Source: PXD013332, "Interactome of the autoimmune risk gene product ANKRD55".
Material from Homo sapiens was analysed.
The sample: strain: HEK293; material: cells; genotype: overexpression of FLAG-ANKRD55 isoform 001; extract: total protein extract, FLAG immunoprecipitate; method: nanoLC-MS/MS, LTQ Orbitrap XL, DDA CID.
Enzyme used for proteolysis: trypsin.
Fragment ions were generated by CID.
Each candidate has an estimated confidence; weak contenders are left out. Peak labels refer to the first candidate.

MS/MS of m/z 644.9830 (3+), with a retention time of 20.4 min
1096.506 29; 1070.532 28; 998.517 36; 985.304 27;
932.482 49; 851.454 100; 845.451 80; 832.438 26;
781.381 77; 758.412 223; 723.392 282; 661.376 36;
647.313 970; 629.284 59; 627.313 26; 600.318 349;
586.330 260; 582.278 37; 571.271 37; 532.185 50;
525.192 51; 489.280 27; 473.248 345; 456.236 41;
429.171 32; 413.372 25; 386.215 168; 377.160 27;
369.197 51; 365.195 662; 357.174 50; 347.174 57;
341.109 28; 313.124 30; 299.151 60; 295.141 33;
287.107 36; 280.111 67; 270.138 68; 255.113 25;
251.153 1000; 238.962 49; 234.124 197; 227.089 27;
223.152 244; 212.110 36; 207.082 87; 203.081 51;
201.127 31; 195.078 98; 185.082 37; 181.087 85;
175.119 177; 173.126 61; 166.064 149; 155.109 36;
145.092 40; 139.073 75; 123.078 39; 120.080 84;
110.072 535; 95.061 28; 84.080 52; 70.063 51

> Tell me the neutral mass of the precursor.
Computed: 1931.927 Da. Method: (m/z − 1.00728) × 3.

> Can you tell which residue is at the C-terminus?
Residue: arginine (R).

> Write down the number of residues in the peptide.
Peptide length = 17 residues.

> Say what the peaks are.
ion	m/z
imm. P	70.06
imm. H	110.07
imm. F	120.08
y1+	175.12
a2+	223.15
b2+	251.15
b7++	347.17
b3+	365.20
y3+	386.22
y4+	473.25
y5+	586.33
y6+	723.39
y7+	851.45
y8+	998.52

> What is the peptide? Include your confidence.
LHNPSSGQNFQHLSPNR, probability 0.99